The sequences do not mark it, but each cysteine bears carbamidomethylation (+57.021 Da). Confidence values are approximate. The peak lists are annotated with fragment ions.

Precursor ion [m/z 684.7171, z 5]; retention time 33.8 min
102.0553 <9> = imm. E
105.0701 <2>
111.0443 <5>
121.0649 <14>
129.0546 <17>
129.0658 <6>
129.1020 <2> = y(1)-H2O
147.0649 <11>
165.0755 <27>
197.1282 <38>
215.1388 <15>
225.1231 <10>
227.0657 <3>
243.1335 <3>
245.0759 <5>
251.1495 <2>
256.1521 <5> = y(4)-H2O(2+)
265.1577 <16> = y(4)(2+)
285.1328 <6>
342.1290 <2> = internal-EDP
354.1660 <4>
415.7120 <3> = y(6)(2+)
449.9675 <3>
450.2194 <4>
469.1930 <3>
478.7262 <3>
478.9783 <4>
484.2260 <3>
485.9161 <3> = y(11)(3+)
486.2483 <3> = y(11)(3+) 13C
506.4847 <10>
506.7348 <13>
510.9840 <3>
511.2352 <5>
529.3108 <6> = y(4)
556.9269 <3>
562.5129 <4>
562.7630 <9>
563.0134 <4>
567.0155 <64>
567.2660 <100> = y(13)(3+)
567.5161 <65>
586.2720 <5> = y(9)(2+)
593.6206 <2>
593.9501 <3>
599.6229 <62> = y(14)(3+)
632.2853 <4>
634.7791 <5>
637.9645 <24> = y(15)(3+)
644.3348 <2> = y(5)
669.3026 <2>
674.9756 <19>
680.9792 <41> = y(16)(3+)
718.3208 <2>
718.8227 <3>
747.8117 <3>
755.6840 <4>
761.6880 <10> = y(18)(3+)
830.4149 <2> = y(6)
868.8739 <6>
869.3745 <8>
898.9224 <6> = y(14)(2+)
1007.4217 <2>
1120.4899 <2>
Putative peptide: [+42.0106]-DMTPPVNPSREIEDPEDRKPEDWDERPK
Est. probability: 0.90
Other contenders: none found
Modified residues: acetylation on the N-terminus
Calculated mass: 3418.5736 Da
Matched intensity: 41%
Bond coverage: 10 of 27
Protein's organism: Homo sapiens

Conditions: Sample: Homo sapiens. Experimental condition: method: Q Exactive, LC-MS/MS. Precursor fragmentation: HCD.